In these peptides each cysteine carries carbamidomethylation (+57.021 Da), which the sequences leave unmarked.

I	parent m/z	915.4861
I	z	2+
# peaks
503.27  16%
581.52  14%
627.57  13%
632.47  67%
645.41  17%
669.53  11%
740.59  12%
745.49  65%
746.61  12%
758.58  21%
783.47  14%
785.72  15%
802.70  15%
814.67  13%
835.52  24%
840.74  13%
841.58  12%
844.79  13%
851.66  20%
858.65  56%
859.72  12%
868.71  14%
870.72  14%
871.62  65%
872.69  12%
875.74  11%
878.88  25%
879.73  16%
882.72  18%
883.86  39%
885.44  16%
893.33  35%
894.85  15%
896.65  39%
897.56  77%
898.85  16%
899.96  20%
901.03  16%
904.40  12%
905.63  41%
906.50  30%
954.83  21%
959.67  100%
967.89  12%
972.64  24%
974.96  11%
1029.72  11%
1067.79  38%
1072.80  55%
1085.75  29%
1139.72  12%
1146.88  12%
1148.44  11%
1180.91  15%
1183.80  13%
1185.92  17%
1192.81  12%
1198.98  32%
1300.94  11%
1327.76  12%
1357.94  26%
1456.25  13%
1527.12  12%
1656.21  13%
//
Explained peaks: y(4) at 503.27, y(5) +E at 632.47, y(6) +I at 745.49, y(7) +L at 858.65, y(8) +T at 959.67, y(9) +L at 1072.80, y(10) +L at 1185.92, y(11) +D at 1300.94, y(12) +G at 1357.94, y(14)++ +DM at 802.70, b(6) at 645.41, b(7) +L at 758.58, b(8) +L at 871.62, b(9) +T at 972.64, b(10) +L at 1085.75, b(11) +I at 1198.98, b(12) +E at 1327.76, b(14) +QA at 1527.12, b(7)-H2O at 740.59, b(10)-H2O at 1067.79, b(11)-H2O at 1180.91, y(6) isotope at 746.61, y(7) isotope at 859.72, b(8) isotope at 872.69
Top hit: ILDMGDLLTLIEQAER
How sure: 99%
Theoretical neutral mass: 1828.9605 Da
Precursor mass error: -1.5 ppm
Matched intensity: 49%
Bonds covered: 11 of 15
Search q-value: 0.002
Measured neutral mass: 1828.958 Da
Order taken from the database: D3-M4, Q13-A14, E15-R16

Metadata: The sample: organism: Homo sapiens; material: ancient dental calculus; protein fraction: insoluble (GuHCl). Proteins were digested with trypsin. Fragments were measured at unit resolution, so match them within 0.5 m/z.